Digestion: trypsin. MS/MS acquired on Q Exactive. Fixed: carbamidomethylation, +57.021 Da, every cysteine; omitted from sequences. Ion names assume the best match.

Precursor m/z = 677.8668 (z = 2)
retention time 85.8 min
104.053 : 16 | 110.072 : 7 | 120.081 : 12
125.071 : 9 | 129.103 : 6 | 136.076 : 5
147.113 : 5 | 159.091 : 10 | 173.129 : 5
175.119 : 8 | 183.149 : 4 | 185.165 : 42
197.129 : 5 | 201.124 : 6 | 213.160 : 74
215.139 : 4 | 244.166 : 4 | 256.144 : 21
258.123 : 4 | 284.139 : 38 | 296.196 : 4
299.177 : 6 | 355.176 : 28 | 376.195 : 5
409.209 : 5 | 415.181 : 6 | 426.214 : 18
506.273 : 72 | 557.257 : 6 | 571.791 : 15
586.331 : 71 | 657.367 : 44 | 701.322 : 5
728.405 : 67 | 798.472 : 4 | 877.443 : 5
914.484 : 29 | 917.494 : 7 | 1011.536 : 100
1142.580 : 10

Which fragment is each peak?
104.053: imm(M); 159.091: imm(W); 175.119: y(1); 185.165: a(2); 213.160: b(2); 256.144: int. PW-CO; 258.123: int. WA; 284.139: int. PW; 355.176: int. PWA; 376.195: y(4); 415.181: int. MPW; 426.214: int. PWAA; 506.273: y(10)(2+); 571.791: y(11)(2+); 586.331: y(6); 657.367: y(7); 728.405: y(8); 914.484: y(9); 1011.536: y(10); 1142.580: y(11)

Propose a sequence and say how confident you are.
VLMPWAAPIGSGR
Posterior probability: 0.99

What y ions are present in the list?
y1, y4, y6, y7, y8, y9, y10 and y11.

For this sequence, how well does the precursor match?
The calculated m/z equals 677.8686; accordingly, the error equals -2.7 ppm.

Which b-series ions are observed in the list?
b2.

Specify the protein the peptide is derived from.
Thiazole synthase (thiG, A0A3G8MBW6, Methylocystis rosea), residues 152 to 164.